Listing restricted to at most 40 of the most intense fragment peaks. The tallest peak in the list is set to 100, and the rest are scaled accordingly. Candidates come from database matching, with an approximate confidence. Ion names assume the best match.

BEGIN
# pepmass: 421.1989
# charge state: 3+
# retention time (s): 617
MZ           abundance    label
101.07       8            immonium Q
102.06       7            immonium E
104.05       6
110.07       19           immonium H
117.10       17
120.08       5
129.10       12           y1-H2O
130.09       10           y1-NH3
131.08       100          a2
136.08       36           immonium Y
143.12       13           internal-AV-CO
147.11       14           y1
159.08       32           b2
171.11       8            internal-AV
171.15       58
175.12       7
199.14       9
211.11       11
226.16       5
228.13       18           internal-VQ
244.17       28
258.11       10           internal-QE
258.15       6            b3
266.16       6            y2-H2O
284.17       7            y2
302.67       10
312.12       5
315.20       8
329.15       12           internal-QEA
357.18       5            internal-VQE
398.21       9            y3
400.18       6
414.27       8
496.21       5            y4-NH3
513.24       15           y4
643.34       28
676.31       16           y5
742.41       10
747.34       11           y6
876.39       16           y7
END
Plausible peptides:
1. SAVQEAYDNHK (prob. 0.99)
Calculated mass: 1260.5735 Da | Mass error: +1.1 ppm | Intensity explained: 64% | Bond coverage: 9 of 10 | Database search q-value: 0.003 | Neutral mass: 1260.575 Da | Order not fixed by the main ion series: S1-A2

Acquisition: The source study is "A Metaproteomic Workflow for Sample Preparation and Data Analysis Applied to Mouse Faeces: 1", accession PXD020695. Sample conditions: organism: mouse gut metagenome; material: faeces. Enzyme: trypsin. Tandem mass spectra were obtained on Q Exactive HF by means of HCD fragmentation.